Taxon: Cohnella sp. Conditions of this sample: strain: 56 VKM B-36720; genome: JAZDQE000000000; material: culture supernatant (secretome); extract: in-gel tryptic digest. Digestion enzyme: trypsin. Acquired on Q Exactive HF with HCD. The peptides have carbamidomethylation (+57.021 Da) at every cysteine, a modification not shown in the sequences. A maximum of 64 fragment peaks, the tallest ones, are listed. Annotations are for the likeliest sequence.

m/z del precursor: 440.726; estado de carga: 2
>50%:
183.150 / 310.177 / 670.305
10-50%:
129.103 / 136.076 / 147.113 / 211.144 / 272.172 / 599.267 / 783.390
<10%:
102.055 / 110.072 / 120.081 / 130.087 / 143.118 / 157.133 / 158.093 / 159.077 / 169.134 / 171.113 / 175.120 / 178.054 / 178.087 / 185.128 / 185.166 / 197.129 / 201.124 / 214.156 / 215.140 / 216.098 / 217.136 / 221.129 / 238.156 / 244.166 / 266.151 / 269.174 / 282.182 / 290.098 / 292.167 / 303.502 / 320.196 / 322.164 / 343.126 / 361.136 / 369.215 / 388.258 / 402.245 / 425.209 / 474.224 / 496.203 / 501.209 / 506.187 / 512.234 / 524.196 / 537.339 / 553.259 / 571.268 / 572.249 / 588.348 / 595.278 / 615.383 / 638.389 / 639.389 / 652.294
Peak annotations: 147.113 y1, 310.177 y2, 512.234 y4, 599.267 y5, 670.305 y6, 783.390 y7, 211.144 b2, 282.182 b3, 369.215 b4, 571.268 b6, 129.103 y1-H2O, 130.087 y1-NH3, 292.167 y2-H2O, 652.294 y6-H2O, 553.259 b6-H2O, 183.150 a2, 157.133 internal IA-CO, 159.077 internal AS, 185.128 internal IA, 290.098 internal SSD, 361.136 internal ASSD, 136.076 Imm-Y
Proposed sequence: PIASSDYK
Reliability: 99%
Close rivals: none in contention
Molecular formula: C39H61N9O14 | Calculated mass: 879.4338 Da | Intensity explained: 77% | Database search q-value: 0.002 | From protein: ABC transporter substrate-binding protein (KB449_19570, A0ABT6TMN1) | Position in protein: 106-113 | Precursor neutral mass: 879.437 Da | Peptide ends: one end was not made by the enzyme | Stretches of unproven order: S5-D6